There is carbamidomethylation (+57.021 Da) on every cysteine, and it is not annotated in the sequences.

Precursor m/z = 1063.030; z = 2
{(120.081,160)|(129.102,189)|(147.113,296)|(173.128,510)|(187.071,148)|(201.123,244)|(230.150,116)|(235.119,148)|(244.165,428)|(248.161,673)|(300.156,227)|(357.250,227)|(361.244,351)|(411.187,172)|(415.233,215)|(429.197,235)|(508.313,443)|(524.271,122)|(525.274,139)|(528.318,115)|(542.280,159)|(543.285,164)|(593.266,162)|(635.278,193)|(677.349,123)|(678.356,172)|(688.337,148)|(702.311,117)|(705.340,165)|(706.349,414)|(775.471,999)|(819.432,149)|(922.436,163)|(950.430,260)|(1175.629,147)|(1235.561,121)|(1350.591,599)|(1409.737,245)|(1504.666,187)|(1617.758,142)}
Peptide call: SIAGGTDNPHIGDDPGIFITK
Reliability: very strong
Lower-ranked matches: n/a
Elemental formula: C93H145N25O32; Calculated monoisotopic mass: 2124.0487 Da; Bonds covered: 10 of 20; Protein match: Disks large homolog 2 (DLG2, Q15700); Position in protein: 111-131; Organism: Homo sapiens; Measured neutral mass: 2124.045 Da; Residues whose order the peaks leave open: S1-I2, A3-N8, P9-H10, I11-D13, P15-G16
Ions assigned: 120.081 [immonium F], 129.102 [y1-H2O], 147.113 [y1], 173.128 [a2], 201.123 [b2], 230.150 [y2-H2O], 235.119 [internal PH], 244.165 [a3], 248.161 [y2], 361.244 [y3], 415.233 [internal PGIF], 508.313 [y4], 528.318 [internal PGIFI], 635.278 [internal PHIGDD], 775.471 [y7], 922.436 [a10], 950.430 [b10], 1175.629 [y11], 1235.561 [b13], 1350.591 [b14], 1409.737 [y13], 1504.666 [b16], 1617.758 [b17]

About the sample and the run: The biological material was derived from Homo sapiens. Experimental condition: clinical group: histologically normal; time: adult; material: frontal cortex; extract: basic reversed-phase peptide fractionation; method: basic reversed-phase fractionation, LTQ Orbitrap Elite; fraction: 07. Fragmentation: HCD.